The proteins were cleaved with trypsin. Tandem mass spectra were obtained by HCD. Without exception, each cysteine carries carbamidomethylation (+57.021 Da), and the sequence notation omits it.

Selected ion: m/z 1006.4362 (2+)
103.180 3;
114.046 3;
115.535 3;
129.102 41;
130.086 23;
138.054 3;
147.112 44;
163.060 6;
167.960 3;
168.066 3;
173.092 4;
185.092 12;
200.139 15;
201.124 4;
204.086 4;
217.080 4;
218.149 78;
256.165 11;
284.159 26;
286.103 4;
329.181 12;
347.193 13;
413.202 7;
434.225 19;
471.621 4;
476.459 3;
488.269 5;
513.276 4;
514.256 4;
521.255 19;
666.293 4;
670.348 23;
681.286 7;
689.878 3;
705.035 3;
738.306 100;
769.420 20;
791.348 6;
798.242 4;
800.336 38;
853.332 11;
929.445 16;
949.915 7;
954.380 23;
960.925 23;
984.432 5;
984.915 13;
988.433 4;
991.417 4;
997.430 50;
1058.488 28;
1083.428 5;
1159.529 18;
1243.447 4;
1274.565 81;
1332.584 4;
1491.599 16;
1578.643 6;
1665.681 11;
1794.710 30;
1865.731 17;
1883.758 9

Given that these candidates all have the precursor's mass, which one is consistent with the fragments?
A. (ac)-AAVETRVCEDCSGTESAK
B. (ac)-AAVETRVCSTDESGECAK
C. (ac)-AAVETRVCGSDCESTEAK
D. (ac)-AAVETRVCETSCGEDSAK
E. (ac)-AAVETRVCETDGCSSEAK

(ac)-AAVETRVCETDGCSSEAK (E). Looking at matched b and y ions, we get 19 for A, 15 for B, 17 for C, 19 for D and 29 for E.

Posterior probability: 0.99
Fragment assignments:
ion	m/z
y1	147.11
y2	218.15
y3	347.19
y4	434.23
y5	521.26
y6	681.29
y7	738.31
y8	853.33
y9	954.38
y10	1083.43
y11	1243.45
y14^2+	800.34
y17^2+	949.92
b2	185.09
b3	284.16
b4	413.20
b5	514.26
b6	670.35
b7	769.42
b8	929.45
b9	1058.49
b10	1159.53
b11	1274.57
b12^2+	666.29
b13	1491.60
b14	1578.64
b15	1665.68
b16	1794.71
b17	1865.73
y1-H2O	129.10
y1-NH3	130.09
y2-H2O	200.14
y2-NH3	201.12
y3-H2O	329.18
a3	256.17
p-H2O^2+	997.43
internal TD	217.08